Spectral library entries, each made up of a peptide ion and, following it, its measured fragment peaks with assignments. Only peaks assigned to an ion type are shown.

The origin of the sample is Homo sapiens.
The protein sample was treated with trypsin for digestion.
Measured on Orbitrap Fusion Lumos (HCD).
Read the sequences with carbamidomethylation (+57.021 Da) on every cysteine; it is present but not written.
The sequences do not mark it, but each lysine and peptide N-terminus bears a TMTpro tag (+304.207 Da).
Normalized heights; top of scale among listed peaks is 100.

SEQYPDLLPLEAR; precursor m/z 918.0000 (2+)
136.076 16 imm(Y)
175.119 30 y1
246.156 39 y2
305.214 13 cleaved tag
340.186 11 PLE internal
376.149 6 YPD internal
392.247 13 b1
411.223 8 PLEA internal
521.289 18 b2
568.308 13 y5-NH3
585.334 31 y5
621.354 6 a3
649.347 33 b3
698.419 12 y6
784.414 13 a4
811.502 100 y7
812.410 44 b4
908.993 15 prec-H2O^2+
1023.581 53 y9
1024.489 42 b6
1137.571 24 b7
1186.643 18 y10
1250.659 22 b8
1297.680 6 y11-NH3
1314.696 18 y11
1443.743 9 y12
Match confidence: confident

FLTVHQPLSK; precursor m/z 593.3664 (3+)
110.071 59 imm(H)
183.149 8 PL-CO internal
211.144 3 PL internal
237.134 2 VH internal
266.125 16 HQ internal
305.214 5 cleaved tag
365.193 2 VHQ internal
374.748 4 y4^2+
424.289 2 a1
429.772 14 y5-H2O^2+
451.320 15 y1
451.775 26 b5^2+
515.804 24 b6^2+
538.352 41 y2
565.366 16 b2
587.690 6 prec-NH3^3+
638.419 2 a3
648.404 16 b3-H2O
651.436 17 y3
666.414 45 b3
730.478 4 y4-H2O
737.488 9 a4
747.473 26 b4-H2O
748.488 100 y4
765.482 80 b4
858.534 3 y5-H2O
859.520 8 y5-NH3
874.546 7 a5
876.546 3 y5
902.541 15 b5
1013.602 1 y6
1030.597 5 b6
Match confidence: confident

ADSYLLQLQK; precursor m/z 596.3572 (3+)
136.076 25 imm(Y)
214.155 4 LQ-CO internal
242.150 17 LQ internal
281.680 7 y2-NH3^2+
305.214 9 cleaved tag
376.252 6 b1
451.320 59 y1
491.279 9 b2
560.301 5 b3-H2O
561.369 5 y2-H2O
562.353 24 y2-NH3
578.311 29 b3
579.379 48 y2
692.463 33 y3
713.380 14 a4
723.363 6 b4-H2O
741.374 95 b4
803.496 12 y4-NH3
820.521 12 y4
826.463 10 a5
854.458 100 b5
933.605 3 y5
939.546 4 a6
967.542 25 b6
1095.600 8 b7
Match confidence: confident